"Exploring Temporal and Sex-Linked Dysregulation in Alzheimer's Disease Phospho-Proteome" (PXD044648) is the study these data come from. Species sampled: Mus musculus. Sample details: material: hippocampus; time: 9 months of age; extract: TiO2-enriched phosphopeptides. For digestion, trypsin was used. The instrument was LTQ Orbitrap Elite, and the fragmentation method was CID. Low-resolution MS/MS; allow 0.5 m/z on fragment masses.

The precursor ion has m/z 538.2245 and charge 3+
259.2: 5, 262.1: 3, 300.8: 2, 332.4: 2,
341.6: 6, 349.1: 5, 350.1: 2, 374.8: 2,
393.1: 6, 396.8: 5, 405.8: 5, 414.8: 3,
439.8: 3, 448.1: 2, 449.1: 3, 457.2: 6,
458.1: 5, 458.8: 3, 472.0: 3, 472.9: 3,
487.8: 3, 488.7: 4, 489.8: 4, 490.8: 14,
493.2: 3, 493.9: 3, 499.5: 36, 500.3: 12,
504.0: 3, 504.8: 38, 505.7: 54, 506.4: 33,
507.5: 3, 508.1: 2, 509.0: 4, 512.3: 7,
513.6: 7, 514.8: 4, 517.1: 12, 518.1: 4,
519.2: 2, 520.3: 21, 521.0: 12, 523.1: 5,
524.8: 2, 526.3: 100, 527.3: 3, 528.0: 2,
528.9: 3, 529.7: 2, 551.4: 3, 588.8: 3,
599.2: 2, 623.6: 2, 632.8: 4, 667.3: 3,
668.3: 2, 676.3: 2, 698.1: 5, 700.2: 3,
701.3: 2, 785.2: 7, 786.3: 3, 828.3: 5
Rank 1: HDTSASTQST[+79.9663]PASSR
Confidence: 95%
Also possible: none found
Precursor error: -0.6 ppm
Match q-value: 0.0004
From protein: Spectrin beta chain, non-erythrocytic 1 (Sptbn1, Q62261)
Residues: 2310-2324
Stretches of unproven order: H1-A5, S9-T10, P11-A12, S14-R15
Peak assignments: 262.1 -> y2, 349.1 -> y3, 517.1 -> y5, 785.2 -> y7, 512.3 -> b5, 599.2 -> b6, 700.2 -> b7, 828.3 -> b8, 499.5 -> b10-H3PO4(2+), 505.7 -> parent-H3PO4(3+), 518.1 -> y5 M+1, 701.3 -> b7 M+1, 786.3 -> y7 M+1